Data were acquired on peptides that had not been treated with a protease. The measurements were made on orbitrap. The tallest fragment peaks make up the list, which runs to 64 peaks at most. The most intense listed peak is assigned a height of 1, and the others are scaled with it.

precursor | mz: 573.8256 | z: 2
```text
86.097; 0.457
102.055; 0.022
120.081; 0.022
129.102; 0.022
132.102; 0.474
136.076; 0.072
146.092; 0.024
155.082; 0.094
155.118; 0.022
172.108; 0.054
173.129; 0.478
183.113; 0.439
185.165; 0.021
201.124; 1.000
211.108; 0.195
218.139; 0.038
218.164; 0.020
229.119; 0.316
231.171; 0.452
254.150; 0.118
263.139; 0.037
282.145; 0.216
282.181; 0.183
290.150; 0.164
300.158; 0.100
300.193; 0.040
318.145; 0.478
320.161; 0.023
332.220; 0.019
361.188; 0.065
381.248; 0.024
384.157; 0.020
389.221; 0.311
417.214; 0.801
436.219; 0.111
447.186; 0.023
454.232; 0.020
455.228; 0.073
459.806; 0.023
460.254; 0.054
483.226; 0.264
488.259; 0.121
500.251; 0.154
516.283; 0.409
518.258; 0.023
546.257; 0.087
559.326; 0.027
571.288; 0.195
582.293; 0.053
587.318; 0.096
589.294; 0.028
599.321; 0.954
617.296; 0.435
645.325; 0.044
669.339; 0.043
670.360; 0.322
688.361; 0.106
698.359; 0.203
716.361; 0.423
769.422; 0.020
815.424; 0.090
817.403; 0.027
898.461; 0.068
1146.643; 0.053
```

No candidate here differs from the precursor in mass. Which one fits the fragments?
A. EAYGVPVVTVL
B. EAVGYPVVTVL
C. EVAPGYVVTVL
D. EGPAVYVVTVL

Option C. Match counts for b and y ions: 6 for A, 7 for B, 9 for C and 7 for D.

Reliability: 99%
Matched peaks: a2 = 201.124, PGYV internal = 417.214, PGY internal = 318.145, y1 = 132.102, imm L/I = 86.097, y2 = 231.171, b6 = 617.296, b7 = 716.361, PGYVV internal = 516.283, b2 = 229.119, b3-H2O = 282.145, b7-H2O = 698.359, b2-H2O = 211.108, VVT-H2O internal = 282.181, b5-H2O = 436.219, b3 = 300.158, PG internal = 155.082, b8 = 815.424, imm Y = 136.076, b9-H2O = 898.461, p = 1146.643, VVT internal = 300.193, YV internal = 263.139, GYV internal = 320.161, a1 = 102.055, b5 = 454.232, y3 = 332.220